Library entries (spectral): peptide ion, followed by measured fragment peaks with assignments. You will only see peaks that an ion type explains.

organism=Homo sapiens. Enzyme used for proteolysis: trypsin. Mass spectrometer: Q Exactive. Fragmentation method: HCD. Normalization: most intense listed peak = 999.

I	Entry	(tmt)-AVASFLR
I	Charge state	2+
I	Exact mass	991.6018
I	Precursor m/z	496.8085
120.081|679[Imm-F] 158.092|253[y1-NH3] 171.113|45[VA internal] 175.119|999[y1] 230.170|925[cleaved tag] 233.165|58[FL-CO internal] 235.108|48[SF internal] 258.145|24[VAS internal] 261.160|51[FL internal] 271.176|226[y2-NH3]
273.212|188[a1] 288.134|78[ASF-H2O internal] 288.203|79[y2] 301.207|373[b1] 306.145|49[ASF internal] 372.281|113[a2] 400.276|311[b2] 418.245|70[y3-NH3] 435.272|61[y3] 443.319|45[a3]
471.313|450[b3] 487.802|67[precursor-H2O^2] 522.304|87[y4] 530.352|133[a4] 540.334|283[b4-H2O] 558.345|966[b4] 593.340|157[y5] 677.418|309[a5] 687.403|213[b5-H2O] 692.410|203[y6]
705.413|522[b5] 790.507|27[a6] 818.491|64[b6]
Chance of being right: 99%

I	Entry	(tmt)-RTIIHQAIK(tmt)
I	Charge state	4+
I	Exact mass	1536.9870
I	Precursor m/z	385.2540
230.170|702[cleaved tag] 244.164|35[b2^2] 284.186|85[b5^3] 300.704|125[b3^2] 326.873|66[b6^3] 357.247|196[b4^2] 376.276|999[y1] 425.776|443[b5^2] 489.359|370[y2] 489.804|124[b6^2]
560.396|148[y3] 583.376|99[b3-NH3] 600.400|32[b3] 685.491|108[a4] 696.465|53[b4-NH3] 713.487|134[b4]
Chance of being right: 99%